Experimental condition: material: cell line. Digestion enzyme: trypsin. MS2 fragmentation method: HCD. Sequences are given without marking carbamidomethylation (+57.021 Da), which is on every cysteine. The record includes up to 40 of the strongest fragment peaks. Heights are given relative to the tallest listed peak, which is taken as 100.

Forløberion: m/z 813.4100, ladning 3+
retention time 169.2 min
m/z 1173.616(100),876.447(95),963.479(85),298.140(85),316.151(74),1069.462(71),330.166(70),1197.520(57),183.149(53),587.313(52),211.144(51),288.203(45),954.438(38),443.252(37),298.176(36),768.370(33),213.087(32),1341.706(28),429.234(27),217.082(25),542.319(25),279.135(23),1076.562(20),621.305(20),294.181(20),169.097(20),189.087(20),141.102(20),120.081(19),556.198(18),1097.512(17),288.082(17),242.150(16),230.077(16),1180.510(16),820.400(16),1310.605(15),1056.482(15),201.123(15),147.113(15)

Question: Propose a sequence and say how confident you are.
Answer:
- TDLLVNDNPDPAPLSPELQDFK - firm

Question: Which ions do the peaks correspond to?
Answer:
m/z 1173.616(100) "y10",876.447(95) "y7",963.479(85) "y8",298.140(85) "?",316.151(74) "?",1069.462(71) "?",330.166(70) "b3",1197.520(57) "?",183.149(53) "internal PL-CO",587.313(52) "y10++",211.144(51) "internal PL",288.203(45) "?",954.438(38) "?",443.252(37) "b4",298.176(36) "internal PLS",768.370(33) "?",213.087(32) "internal PD",1341.706(28) "y12",429.234(27) "?",217.082(25) "b2",542.319(25) "b5",279.135(23) "?",1076.562(20) "y9",621.305(20) "?",294.181(20) "y2",169.097(20) "internal PA",189.087(20) "a2",141.102(20) "internal PA-CO",120.081(19) "Imm-F",556.198(18) "?",1097.512(17) "b10",288.082(17) "?",242.150(16) "internal LQ",230.077(16) "internal ND",1180.510(16) "?",820.400(16) "?",1310.605(15) "?",1056.482(15) "?",201.123(15) "internal LS",147.113(15) "y1"